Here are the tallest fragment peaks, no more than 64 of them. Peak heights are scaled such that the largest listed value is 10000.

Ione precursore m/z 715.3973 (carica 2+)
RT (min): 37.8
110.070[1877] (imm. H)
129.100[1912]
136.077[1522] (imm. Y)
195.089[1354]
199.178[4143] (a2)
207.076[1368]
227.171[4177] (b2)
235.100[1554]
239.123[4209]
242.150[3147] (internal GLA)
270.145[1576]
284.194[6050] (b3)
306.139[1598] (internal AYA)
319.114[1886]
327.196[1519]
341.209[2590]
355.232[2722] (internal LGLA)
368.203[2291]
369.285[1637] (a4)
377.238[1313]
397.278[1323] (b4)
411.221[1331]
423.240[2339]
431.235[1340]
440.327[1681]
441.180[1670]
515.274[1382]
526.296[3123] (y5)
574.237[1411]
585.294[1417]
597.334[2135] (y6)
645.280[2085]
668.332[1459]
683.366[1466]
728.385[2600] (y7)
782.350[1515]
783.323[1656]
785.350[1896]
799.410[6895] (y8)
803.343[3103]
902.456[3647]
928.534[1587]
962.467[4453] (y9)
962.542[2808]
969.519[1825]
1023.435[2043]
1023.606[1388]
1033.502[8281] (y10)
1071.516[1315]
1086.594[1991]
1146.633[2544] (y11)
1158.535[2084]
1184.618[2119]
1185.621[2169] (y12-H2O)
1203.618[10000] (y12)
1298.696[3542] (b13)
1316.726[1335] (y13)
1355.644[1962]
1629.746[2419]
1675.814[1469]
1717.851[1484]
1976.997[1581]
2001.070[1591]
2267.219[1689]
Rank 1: ILGLAYAMAHTGVI
Confidence in the match: 0.99
Mods: none | Error: +0.1 ppm | Explained intensity: 48% | Protein match: Sodium-coupled neutral amino acid transporter 5 (SLC38A5, Q8WUX1) | Position in protein: 66-79 | Taxon: Homo sapiens | Observed mass: 1428.780 Da | Residues the ladder does not order: H10-V13

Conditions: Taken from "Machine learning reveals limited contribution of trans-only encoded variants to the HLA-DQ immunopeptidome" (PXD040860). In terms of species, the sample is from Homo sapiens. Sample conditions: run type: fraction series; strain: IHW09013; material: HLA-homozygous B lymphoblastoid cells; medium: RPMI with 15% fetal bovine serum and sodium pyruvate; extract: HLA-DQ-bound peptides (SPVL3 antibody affinity eluate); fraction: RP-HPLC fraction 27. No protease was added before measurement. Measured on TripleTOF 5600.